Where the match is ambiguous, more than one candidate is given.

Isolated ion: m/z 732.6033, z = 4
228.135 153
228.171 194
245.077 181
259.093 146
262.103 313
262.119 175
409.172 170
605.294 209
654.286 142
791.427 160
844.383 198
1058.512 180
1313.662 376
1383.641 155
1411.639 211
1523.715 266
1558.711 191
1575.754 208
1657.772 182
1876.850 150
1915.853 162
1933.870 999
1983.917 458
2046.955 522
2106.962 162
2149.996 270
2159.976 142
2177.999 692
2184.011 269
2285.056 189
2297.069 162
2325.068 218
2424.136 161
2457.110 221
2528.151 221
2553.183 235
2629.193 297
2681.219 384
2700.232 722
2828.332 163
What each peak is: y10 1313.662, y12 1575.754, y15 1876.850, y16 1933.870, y17 2046.955, y18 2184.011, y19 2285.056, y21 2457.110, y22 2528.151, y23 2629.193, y24 2700.232, y25 2828.332, b2 228.171, y2-H2O 259.093, y16-H2O 1915.853, internal LGG 228.135, internal ED 245.077
Candidate: VKATAGDTHLGGEDFDNRLVNH[Carbamidomethyl]FVEE
Assignment confidence: unlikely, 35%
Alternatives: something unlisted, likely, 65%
Measured neutral mass: 2926.384 Da

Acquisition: This sample is of Homo sapiens origin. Protein digestion was performed with Glu-C. Instrument for these spectra: Q Exactive. These are deconvoluted peaks, so an ion of higher charge, the precursor included, can appear at its 1+ m/z.